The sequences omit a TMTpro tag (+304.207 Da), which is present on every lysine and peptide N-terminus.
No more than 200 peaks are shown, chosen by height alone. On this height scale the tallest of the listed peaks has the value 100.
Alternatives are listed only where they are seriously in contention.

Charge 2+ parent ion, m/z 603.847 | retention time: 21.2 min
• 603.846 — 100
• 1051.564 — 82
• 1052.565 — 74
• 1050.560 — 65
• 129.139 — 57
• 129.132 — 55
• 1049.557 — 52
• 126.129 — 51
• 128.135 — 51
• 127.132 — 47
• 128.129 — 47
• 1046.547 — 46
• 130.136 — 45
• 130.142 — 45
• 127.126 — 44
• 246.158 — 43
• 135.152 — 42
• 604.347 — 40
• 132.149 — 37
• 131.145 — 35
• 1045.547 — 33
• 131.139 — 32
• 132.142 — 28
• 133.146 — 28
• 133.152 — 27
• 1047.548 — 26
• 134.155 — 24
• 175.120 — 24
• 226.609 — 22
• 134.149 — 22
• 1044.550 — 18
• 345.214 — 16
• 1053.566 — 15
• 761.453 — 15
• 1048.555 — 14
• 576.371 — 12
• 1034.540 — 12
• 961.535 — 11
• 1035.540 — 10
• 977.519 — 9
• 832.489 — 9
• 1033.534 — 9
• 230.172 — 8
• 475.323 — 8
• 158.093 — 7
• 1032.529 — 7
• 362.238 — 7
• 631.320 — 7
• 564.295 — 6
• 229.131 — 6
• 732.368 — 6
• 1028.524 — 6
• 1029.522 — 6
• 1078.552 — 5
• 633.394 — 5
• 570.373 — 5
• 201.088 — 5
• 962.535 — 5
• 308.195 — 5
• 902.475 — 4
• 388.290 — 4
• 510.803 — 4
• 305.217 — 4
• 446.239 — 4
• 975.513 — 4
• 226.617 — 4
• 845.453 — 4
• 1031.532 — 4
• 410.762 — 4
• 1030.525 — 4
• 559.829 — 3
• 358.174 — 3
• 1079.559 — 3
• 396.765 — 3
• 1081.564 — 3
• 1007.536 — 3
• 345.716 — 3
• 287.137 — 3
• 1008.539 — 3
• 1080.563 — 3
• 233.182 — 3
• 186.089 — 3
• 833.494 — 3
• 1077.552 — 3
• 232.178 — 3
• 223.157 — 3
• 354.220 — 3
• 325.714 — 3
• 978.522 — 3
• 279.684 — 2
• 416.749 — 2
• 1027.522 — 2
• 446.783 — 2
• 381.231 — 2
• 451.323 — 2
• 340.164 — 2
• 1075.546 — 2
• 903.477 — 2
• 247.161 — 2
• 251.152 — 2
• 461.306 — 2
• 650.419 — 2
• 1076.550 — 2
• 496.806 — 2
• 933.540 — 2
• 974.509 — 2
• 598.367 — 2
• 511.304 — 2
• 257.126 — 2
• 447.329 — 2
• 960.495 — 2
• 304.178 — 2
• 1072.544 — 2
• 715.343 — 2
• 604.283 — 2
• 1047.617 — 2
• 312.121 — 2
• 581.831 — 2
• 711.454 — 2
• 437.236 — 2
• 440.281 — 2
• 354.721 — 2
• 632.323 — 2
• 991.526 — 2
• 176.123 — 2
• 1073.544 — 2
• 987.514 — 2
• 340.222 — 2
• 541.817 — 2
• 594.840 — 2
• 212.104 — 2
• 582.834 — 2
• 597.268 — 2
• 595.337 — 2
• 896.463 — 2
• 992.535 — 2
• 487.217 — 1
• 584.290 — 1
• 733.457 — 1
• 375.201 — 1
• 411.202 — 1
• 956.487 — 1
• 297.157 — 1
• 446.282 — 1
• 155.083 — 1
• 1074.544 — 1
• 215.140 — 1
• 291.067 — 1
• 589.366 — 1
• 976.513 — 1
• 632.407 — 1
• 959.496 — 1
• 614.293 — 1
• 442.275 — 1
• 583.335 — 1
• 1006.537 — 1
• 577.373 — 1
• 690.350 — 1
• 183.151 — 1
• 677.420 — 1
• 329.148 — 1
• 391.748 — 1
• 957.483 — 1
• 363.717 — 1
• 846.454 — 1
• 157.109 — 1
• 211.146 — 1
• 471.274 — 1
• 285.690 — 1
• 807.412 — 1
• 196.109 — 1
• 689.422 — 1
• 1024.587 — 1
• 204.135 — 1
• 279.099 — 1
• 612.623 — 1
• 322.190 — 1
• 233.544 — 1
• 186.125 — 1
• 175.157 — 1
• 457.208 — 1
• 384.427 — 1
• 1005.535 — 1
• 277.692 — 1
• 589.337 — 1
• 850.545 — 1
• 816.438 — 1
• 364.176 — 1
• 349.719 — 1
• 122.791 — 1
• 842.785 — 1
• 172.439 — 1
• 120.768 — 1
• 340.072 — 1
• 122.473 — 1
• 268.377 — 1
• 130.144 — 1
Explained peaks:
126.129,reporter ion
127.126,reporter ion
127.132,reporter ion
128.129,reporter ion
128.135,reporter ion
129.132,reporter ion
129.139,reporter ion
130.136,reporter ion
130.142,reporter ion
130.144,reporter ion
131.139,reporter ion
131.145,reporter ion
132.142,reporter ion
132.149,reporter ion
133.146,reporter ion
133.152,reporter ion
134.149,reporter ion
134.155,reporter ion
135.152,reporter ion
157.109,y1-H2O
158.093,y1-NH3
175.120,y1
176.123,y1 13C
229.131,y2-NH3
246.158,y2
247.161,y2 13C
257.126,internal GQA
287.137,internal TGQ
305.217,intact tag
329.148,internal QAE
358.174,y3-NH3
362.238,b1
375.201,y3
446.239,y4
447.329,a2
475.323,b2
576.371,b3
577.373,b3 13C
594.840,parent-H2O++
595.337,parent-H2O++ 13C
603.846,parent++
604.347,parent++ 13C
614.293,y6-NH3
631.320,y6
632.323,y6 13C
633.394,b4
715.343,y7-NH3
732.368,y7
733.457,a5
761.453,b5
832.489,b6
833.494,b6 13C
845.453,y8
846.454,y8 13C
933.540,a7
961.535,b7
962.535,b7 13C
Proposed peptide: GLTGQAEAR
Chance of being right: 0.99
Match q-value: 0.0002; Measured neutral mass: 1205.679 Da; Stretches of unproven order: none

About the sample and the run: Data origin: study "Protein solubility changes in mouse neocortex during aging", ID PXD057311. Source species: Mus musculus. The sample: run type: fraction series; material: neocortex; fraction: basic pH fraction 54. Proteins were subjected to digestion with trypsin. Spectra were recorded on Orbitrap Exploris 480 using HCD fragmentation.